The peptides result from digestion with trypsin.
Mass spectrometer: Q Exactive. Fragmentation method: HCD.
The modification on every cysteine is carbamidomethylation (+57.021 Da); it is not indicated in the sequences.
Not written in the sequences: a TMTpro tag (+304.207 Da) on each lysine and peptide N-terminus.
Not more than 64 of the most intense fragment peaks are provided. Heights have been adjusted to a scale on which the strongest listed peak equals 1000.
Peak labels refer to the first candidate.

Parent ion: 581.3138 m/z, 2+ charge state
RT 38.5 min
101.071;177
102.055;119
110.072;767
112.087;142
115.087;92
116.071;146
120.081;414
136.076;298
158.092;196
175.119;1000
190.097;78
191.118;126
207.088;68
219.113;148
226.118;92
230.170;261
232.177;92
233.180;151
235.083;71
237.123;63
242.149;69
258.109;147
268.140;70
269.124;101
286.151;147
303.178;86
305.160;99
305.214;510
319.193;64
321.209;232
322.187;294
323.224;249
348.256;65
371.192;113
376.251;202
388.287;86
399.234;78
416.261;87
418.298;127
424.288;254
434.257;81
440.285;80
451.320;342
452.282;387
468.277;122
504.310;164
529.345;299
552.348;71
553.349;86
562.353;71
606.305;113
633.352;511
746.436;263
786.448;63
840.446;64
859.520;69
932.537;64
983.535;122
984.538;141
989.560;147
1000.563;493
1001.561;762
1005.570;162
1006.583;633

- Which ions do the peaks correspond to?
  y1 +R at 175.119 | y2 +F at 322.187 | b1 +Y at 468.277 | b5 at 840.446 | y1-NH3 at 158.092 | y2-NH3 at 305.160 | a1 at 440.285 | imm. E at 102.055 | imm. R-NH3 at 112.087 | imm. F at 120.081 | imm. Y at 136.076 | cleaved tag at 305.214

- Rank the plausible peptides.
    YVSGEFR [good]

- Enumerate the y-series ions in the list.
  y1 and y2.

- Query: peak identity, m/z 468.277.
  The peak at m/z 468.277 is assigned to b1, which represents the first residue (Y), charge 1+.